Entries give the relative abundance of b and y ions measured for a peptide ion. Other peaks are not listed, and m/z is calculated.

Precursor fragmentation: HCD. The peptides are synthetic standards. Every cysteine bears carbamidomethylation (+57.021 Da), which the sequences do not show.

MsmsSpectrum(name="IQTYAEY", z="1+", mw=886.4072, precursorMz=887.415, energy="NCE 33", mz_array=[242.150, 343.198, 182.081, 311.124, 382.161, 577.298, 506.261, 545.224, 706.341], intensity_array=[100, 65, 10, 9, 7, 5, 4, 4, 2], assignment=["b2", "b3", "y1", "y2", "y3", "b5", "b4", "y4", "b6"])

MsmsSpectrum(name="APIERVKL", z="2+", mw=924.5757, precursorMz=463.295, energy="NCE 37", mz_array=[757.493, 644.409, 427.777, 854.546, 169.097, 515.366, 567.325, 132.102, 260.197, 359.265, 379.250, 666.393, 794.488], intensity_array=[100, 75, 31, 22, 17, 12, 7, 6, 6, 2, 2, 2, 2], assignment=["y6", "y5", "y7^2", "y7", "b2", "y4", "b5", "y1", "y2", "y3", "y6^2", "b6", "b7"])

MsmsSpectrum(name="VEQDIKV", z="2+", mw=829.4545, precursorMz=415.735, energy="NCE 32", mz_array=[246.181, 229.118, 731.393, 359.265, 602.351, 357.177, 118.086, 474.292, 713.383, 472.204], intensity_array=[100, 66, 52, 36, 34, 26, 22, 18, 17, 12], assignment=["y2", "b2", "y6", "y3", "y5", "b3", "y1", "y4", "b6", "b4"])